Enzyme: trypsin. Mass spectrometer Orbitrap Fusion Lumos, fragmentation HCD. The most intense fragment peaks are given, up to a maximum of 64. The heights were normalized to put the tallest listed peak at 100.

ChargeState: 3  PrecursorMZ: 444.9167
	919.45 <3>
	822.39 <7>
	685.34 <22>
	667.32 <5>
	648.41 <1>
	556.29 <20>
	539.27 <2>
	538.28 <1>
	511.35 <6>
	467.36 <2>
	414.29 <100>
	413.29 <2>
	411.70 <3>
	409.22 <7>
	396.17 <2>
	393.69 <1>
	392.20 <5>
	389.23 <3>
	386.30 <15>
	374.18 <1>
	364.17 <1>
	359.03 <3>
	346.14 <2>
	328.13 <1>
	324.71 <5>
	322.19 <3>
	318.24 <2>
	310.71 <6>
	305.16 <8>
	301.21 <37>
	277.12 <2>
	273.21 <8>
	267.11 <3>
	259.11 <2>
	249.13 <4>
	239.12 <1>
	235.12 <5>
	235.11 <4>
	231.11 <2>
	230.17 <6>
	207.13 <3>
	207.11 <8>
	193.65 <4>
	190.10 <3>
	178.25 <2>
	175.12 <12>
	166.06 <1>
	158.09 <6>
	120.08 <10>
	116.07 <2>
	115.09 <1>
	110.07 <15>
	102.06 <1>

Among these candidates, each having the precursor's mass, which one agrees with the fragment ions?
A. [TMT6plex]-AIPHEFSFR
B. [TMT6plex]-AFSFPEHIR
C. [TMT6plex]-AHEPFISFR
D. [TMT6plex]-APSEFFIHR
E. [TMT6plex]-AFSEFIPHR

[TMT6plex]-AIPHEFSFR, candidate A. The b and y ions that match come to 14 for A, 2 for B, 4 for C, 2 for D and 2 for E.

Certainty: 0.99
Peak annotations:
mz,ion
175.12,y1
322.19,y2
409.22,y3
556.29,y4
685.34,y5
822.39,y6
411.70,y6^2+
919.45,y7
301.21,b1
414.29,b2
511.35,b3
648.41,b4
324.71,b4^2+
389.23,b5^2+
158.09,y1-17
305.16,y2-17
392.20,y3-17
538.28,y4-18
539.27,y4-17
667.32,y5-18
273.21,a1
386.30,a2
207.11,int. FS-28
207.13,int. PH-28
235.11,int. FS
235.12,int. PH
239.12,int. HE-28
249.13,int. EF-28
259.11,int. EF-18
267.11,int. HE
277.12,int. EF
364.17,int. PHE
102.06,immonium E
110.07,immonium H
120.08,immonium F
230.17,intact tag